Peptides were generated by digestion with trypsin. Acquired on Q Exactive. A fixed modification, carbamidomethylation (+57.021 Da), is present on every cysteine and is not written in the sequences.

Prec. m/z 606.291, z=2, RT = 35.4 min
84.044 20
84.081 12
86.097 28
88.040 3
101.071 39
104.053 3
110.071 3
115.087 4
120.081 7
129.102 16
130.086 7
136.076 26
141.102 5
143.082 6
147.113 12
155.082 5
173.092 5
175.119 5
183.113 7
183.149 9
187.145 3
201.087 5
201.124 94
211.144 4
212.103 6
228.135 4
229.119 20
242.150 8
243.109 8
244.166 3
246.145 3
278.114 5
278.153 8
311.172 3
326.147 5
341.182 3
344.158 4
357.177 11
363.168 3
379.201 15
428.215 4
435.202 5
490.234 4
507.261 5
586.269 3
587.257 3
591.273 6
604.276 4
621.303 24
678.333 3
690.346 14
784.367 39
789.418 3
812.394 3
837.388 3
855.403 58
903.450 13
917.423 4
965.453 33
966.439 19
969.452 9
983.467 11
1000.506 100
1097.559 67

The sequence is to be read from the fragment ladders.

The precursor ion at m/z 606.291 carries charge 2+, so its neutral mass is 1210.567 Da.

Beginning at water plus a proton (19.018), read the y ions from the C-terminus:
y1 147.113: +128.095 = K
y2 278.153: +131.040 = M
y3 379.201: +101.048 = T
y4 507.261: +128.060 = Q
y5 621.303: +114.042 = N
y6 784.367: +163.064 = Y
y7 855.403: +71.036 = A
y8 983.467: +128.064 = Q
Mass difference, last y ion to MH+: 228.11 = possibly D + L/I, or E + V, or M + P

The b ladder begins at 1.007 (a proton) and is read from the N-terminus:
b2 229.119: +228.112 = possibly D + L/I, or E + V, or M + P
b3 357.177: +128.058 = Q
b4 428.215: +71.038 = A
b5 591.273: +163.058 = Y

From these steps alone: (228.112 Da)QAYNQTMK.

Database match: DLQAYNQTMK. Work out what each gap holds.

- DL: calculated 228.111, observed 228.112
Whole peptide: calculated 1210.565 Da, measured 1210.567.

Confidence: high
Fragment assignments:
- 147.11: y1
- 278.15: y2
- 379.20: y3
- 507.26: y4
- 621.30: y5
- 784.37: y6
- 855.40: y7
- 983.47: y8
- 229.12: b2
- 357.18: b3
- 428.22: b4
- 591.27: b5
- 129.10: y1-H2O
- 130.09: y1-NH3
- 490.23: y4-NH3
- 604.28: y5-NH3
- 837.39: y7-H2O
- 965.45: y8-H2O
- 966.44: y8-NH3
- 88.04: a1
- 201.12: a2
- 242.15: int. LQ
- 243.11: int. NQ
- 278.11: int. YN
- 326.15: int. NQT-H2O
- 344.16: int. NQT
- 363.17: int. QAY
- 84.04: imm(Q-NH3)
- 84.08: imm(K-NH3)
- 86.10: imm(L/I)
- 101.07: imm(Q)
- 104.05: imm(M)
- 136.08: imm(Y)
Likely co-fragmented peptide: LPPNVVEESAR/2 at m/z 605.82, with y1 175.12, b2 211.14, y6 690.35, y8 903.45, y9 1000.51, y10 1097.56